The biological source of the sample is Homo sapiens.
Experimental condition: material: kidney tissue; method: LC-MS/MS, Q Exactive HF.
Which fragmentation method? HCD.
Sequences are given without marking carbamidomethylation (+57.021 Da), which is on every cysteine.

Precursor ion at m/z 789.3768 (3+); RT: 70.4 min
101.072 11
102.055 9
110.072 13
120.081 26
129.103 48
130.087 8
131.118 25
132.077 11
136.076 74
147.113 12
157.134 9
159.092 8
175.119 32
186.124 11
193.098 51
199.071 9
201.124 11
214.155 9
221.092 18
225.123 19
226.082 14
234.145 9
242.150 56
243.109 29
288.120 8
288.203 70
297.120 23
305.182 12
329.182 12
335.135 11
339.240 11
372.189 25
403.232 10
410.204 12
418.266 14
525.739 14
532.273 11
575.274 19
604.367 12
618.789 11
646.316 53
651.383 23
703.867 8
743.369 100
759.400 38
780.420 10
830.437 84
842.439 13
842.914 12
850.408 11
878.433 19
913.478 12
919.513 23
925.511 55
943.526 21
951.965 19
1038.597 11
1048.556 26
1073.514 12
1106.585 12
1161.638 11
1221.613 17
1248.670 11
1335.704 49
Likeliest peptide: GYNQFAYDGKDYIALNEDLR with an M+1 precursor - 90%
Chemical formula: C106H153N27O35
Monoisotopic mass: 2364.1022 Da
Explained intensity: 48%
Precursor neutral mass: 2365.109 Da (M+1 peak)
Order not fixed by the main ion series: G1-Y2, Y7-D8, G9-K10
Matched peaks: 101.072 = immonium Q, 102.055 = immonium E, 120.081 = immonium F, 136.076 = immonium Y, 175.119 = y1+, 186.124 = int(GK), 193.098 = a2+, 221.092 = b2+, 243.109 = int(NQ), 288.203 = y2+, 335.135 = b3+, 403.232 = y3+, 532.273 = y4+, 646.316 = y5+, 703.867 = y12++, 759.400 = y6+, 830.437 = y7+, 842.914 = y14++, 878.433 = y15++, 925.511 = y8-H2O+, 943.526 = y8+, 951.965 = y16++, 1106.585 = y9+, 1221.613 = y10+